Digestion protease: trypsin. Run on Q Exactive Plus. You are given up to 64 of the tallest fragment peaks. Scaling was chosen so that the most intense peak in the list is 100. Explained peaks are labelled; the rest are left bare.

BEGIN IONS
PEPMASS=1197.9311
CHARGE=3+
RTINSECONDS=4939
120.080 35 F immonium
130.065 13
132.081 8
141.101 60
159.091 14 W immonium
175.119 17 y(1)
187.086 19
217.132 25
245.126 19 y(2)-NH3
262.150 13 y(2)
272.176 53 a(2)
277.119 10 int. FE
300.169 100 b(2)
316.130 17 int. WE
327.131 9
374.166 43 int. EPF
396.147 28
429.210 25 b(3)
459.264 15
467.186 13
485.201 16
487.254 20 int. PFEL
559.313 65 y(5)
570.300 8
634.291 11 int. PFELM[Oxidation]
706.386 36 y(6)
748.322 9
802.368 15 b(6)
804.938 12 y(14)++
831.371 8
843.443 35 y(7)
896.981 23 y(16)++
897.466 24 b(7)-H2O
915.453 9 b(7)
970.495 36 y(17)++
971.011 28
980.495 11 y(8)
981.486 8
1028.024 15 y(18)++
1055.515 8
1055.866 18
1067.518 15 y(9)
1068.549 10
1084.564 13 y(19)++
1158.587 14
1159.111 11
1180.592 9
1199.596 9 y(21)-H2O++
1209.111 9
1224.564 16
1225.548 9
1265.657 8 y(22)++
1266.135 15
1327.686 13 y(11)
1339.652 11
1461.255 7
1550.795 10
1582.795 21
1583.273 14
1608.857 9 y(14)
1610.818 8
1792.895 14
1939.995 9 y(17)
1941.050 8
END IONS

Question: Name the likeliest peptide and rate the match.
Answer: IWEPFELM[Oxidation]NTFLDFPSPALFLSHHFPSLSR
P(correct): 99%